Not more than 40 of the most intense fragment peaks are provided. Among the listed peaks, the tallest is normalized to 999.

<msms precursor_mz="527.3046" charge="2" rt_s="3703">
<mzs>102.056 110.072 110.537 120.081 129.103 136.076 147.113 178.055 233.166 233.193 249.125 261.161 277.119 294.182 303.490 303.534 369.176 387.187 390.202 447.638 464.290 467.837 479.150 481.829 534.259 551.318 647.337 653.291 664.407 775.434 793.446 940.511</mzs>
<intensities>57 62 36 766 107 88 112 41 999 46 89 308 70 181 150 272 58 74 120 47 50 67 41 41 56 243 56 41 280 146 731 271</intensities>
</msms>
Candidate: LFELSGLFK
Est. probability: 0.99
Runners-up: none
Formula: C52H80N10O13
Theoretical neutral mass: 1052.5906 Da
Mass error: +3.8 ppm
Cleavages seen: 8 of 8
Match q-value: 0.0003
Fragment annotation:
- 102.056: E immonium
- 120.081: F immonium
- 129.103: y1-H2O
- 147.113: y1
- 233.166: a2
- 249.125: internal-FE-CO
- 261.161: b2
- 277.119: internal-FE
- 294.182: y2
- 387.187: internal-ELSG
- 390.202: b3
- 464.290: y4
- 551.318: y5
- 647.337: b6
- 664.407: y6
- 775.434: y7-H2O
- 793.446: y7
- 940.511: y8

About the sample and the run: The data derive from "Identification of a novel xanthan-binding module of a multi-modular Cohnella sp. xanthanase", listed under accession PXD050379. The origin of the sample is Cohnella sp. The proteins were cleaved with trypsin. Precursors were fragmented using HCD; instrument: Q Exactive HF.